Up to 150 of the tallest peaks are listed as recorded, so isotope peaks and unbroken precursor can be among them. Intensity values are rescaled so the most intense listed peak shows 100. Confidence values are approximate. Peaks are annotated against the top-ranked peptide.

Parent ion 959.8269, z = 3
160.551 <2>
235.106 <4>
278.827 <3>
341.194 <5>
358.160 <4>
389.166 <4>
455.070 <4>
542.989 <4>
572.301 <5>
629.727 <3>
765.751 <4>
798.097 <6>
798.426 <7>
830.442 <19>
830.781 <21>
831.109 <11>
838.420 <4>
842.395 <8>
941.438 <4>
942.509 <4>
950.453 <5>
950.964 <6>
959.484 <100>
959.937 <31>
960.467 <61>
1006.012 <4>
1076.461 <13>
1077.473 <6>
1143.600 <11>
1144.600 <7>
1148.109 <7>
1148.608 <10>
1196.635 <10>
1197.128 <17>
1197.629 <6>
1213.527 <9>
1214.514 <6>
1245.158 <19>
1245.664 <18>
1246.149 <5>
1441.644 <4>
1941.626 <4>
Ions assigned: 389.166 = b4, 572.301 = y10(2+), 1006.012 = y18-17(2+), 1143.600 = y10, 1144.600 = y10 13C, 1148.109 = y21(2+), 1148.608 = y21(2+) 13C, 1196.635 = y22(2+), 1197.128 = y22(2+) 13C, 1197.629 = y22(2+) 13C2, 1245.158 = y23(2+), 1245.664 = y23(2+) 13C
Putative IDs: {"ASETPPPVAQPKPEAPHPGLETTLQER": "60%"}
Observed mass: 2876.459 Da

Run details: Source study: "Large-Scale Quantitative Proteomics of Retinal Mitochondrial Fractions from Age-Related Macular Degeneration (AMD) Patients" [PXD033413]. Origin (species): Homo sapiens. Sample details: material: retinal pigment epithelium, organelle-enriched fraction; clinical group: no AMD (Minnesota Grading System stage 1). Proteins were digested with trypsin. What were the spectra measured on? Orbitrap Fusion Lumos.